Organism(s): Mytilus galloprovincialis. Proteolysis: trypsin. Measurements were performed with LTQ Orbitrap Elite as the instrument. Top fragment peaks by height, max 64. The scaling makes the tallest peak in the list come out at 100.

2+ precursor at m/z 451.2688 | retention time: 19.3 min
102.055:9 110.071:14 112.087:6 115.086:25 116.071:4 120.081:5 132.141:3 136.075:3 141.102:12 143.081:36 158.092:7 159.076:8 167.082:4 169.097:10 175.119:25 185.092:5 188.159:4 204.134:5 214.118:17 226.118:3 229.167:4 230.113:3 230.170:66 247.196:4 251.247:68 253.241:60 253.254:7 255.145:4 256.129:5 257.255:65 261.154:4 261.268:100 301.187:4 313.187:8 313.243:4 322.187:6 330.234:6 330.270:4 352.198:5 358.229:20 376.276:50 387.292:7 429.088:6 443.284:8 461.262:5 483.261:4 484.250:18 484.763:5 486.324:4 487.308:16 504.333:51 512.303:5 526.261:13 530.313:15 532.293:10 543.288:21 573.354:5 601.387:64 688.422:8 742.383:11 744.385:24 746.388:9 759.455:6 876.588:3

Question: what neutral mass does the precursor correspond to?
With 1.00728 as the proton mass, (m/z − 1.00728) × 2 = 900.523 Da.

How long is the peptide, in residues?
Peptide length = 7 residues.

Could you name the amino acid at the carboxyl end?
Residue: lysine (K).

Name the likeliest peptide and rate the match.
- AAASPQK(+229.16) (98%)

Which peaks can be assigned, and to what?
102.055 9 ?
110.071 14 ?
112.087 6 ?
115.086 25 a2+
116.071 4 ?
120.081 5 ?
132.141 3 ?
136.075 3 ?
141.102 12 ?
143.081 36 b2+
158.092 7 ?
159.076 8 ?
167.082 4 ?
169.097 10 ?
175.119 25 ?
185.092 5 ?
188.159 4 ?
204.134 5 ?
214.118 17 b3+
226.118 3 ?
229.167 4 ?
230.113 3 AAS internal
230.170 66 cleaved tag
247.196 4 ?
251.247 68 ?
253.241 60 ?
253.254 7 ?
255.145 4 ?
256.129 5 ASP internal
257.255 65 ?
261.154 4 ?
261.268 100 ?
301.187 4 ?
313.187 8 ?
313.243 4 ?
322.187 6 ?
330.234 6 ?
330.270 4 ?
352.198 5 ?
358.229 20 ?
376.276 50 y1+
387.292 7 ?
429.088 6 ?
443.284 8 ?
461.262 5 ?
483.261 4 ?
484.250 18 ?
484.763 5 ?
486.324 4 y2-H2O+
487.308 16 y2-NH3+
504.333 51 y2+
512.303 5 ?
526.261 13 b6+
530.313 15 ?
532.293 10 ?
543.288 21 ?
573.354 5 ?
601.387 64 y3+
688.422 8 y4+
742.383 11 ?
744.385 24 ?
746.388 9 ?
759.455 6 y5+
876.588 3 ?

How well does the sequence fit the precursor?
The m/z should be 451.2689 in theory, so the error is -0.1 ppm.

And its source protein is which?
Nucleolin (MGAL_10B047439, A0A8B6EPX2), residues 48 to 54.

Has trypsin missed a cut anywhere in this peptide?
No missed cleavages.

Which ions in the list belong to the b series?
b2, b3 and b6.